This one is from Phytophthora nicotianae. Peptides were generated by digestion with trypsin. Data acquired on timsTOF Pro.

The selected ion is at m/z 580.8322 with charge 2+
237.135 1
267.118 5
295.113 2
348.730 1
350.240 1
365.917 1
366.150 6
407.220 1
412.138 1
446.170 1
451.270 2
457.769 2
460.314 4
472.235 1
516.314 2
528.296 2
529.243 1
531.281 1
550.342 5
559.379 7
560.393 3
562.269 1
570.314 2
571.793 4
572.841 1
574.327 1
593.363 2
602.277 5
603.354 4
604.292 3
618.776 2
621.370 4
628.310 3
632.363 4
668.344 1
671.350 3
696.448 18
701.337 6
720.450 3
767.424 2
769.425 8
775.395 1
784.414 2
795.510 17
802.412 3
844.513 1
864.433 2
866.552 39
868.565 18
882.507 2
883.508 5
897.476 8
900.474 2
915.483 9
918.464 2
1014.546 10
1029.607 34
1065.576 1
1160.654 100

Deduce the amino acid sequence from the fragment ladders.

The 2+ precursor ion, m/z 580.8322, has neutral mass 1159.650 Da.

y-ion ladder, read starting at the C-terminus, from H2O plus a proton (19.018):
y? 460.314: +441.296 = a stretch of undetermined residues
y? 559.379: +99.065 = V
y? 696.448: +137.069 = H
y? 795.510: +99.062 = V
y? 866.552: +71.042 = A
y? 1029.607: +163.055 = Y
Spacing between the final y ion and MH+: 131.05 = M

b-ion ladder, read starting at the N-terminus, from a single proton (1.007):
b2 295.113: +294.106 = maybe F + M(+15.99), or M + Y; order not shown
b3 366.150: +71.037 = A
b5 602.277: +236.127 = maybe H + V; order not shown
b6 701.337: +99.060 = V
b8 915.483: +214.146 = maybe L/I + T; order not shown
b9 1014.546: +99.063 = V
Last b -> MH+ - H2O (whole peptide): 128.10 = K

These singly charged ions give only part of the sequence: MYAVHV[gap 214.146]VK.

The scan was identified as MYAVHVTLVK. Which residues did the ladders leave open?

214.146 Da is TL, whose residues add up to 214.132.
Whole peptide: calculated 1159.642 Da, measured 1159.650.

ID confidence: 99%
Fragment ions: prec 1160.65, y8 866.55, y9 1029.61, y6 696.45, y7 795.51, b9 1014.55, b8 915.48, b8-H2O 897.48, y5 559.38, b6 701.34, b3 366.15, a2 267.12, b5 602.28, y4 460.31, b2 295.11, HVTL internal 451.27, VH internal 237.14, y6^2 348.73
Further peaks fit a co-eluting peptide: DYLHVIASDK, charge 2, m/z 580.80; its peaks: b4 529.24, b5 628.31, y6 632.36, y7 769.43, y8 882.51